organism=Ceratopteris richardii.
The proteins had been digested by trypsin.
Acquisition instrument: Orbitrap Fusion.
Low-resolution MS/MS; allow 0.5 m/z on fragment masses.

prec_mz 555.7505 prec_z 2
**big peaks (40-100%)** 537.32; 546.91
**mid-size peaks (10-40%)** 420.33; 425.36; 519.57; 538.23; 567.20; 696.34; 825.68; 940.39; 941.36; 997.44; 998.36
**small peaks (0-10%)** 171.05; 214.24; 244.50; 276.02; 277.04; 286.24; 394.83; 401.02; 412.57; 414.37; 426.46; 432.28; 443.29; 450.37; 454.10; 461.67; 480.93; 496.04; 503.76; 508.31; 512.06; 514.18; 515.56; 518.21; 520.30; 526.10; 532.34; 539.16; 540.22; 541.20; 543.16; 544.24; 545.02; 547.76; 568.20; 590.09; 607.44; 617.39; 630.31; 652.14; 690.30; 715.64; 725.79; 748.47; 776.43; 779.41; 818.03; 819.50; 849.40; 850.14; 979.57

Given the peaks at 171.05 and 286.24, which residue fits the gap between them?
The observed gap, 115.19, agrees with the residue mass of aspartate (D), 115.03.

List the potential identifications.
IGDEEFGSEK
Posterior probability: 0.99
Lower-ranked matches: none close

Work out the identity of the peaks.
b2 (171.05); b3 (286.24); y4 (420.33); b5 (544.24); parent-H2O²⁺ (546.91); y5 (567.20); y5 13C (568.20); y6 (696.34); b7 (748.47); y7 (825.68); y8 (940.39); y8 13C (941.36); y9 (997.44)

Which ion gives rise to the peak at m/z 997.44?
The signal at m/z 997.44 is annotated y9: the last 9 residues (GDEEFGSEK), charge 1+.

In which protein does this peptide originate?
Methyltransferase (KP509_24G027000, A0A8T2RVH5), residues 197 to 206.

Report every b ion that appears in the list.
b2, b3, b5 and b7.